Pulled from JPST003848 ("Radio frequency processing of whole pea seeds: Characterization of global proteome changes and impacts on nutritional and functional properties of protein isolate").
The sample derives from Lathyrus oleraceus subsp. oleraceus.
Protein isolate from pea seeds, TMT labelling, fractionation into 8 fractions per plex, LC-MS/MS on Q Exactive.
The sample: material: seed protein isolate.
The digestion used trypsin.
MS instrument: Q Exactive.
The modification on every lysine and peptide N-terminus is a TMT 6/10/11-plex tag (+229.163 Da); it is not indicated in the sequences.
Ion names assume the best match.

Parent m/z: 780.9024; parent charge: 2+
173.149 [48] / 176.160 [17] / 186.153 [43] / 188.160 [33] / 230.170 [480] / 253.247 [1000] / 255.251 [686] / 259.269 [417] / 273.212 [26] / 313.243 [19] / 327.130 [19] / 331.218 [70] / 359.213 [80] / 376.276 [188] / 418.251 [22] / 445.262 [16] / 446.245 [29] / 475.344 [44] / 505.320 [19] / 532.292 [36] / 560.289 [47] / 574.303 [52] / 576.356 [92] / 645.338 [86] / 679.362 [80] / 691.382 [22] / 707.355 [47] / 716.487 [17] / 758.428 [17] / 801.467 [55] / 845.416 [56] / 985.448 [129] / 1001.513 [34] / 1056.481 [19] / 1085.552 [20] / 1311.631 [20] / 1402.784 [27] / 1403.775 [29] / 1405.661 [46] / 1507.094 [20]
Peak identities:
whole tag: 230.170
y1: 376.276
b6: 985.448
y3: 576.356
b1: 359.213
a4: 679.362
a1: 331.218
b3: 560.289
b4: 707.355
a3: 532.292
y6: 1001.513
b2: 446.245
a2: 418.251
y4: 691.382
y2: 505.320
b7: 1056.481
ID: ESNFYDAEK, secure, 99%
Monoisotopic mass: 1559.7873 Da
Precursor mass error: +1.9 ppm
Share of listed intensity explained: 33%
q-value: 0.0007
Order taken from the database: none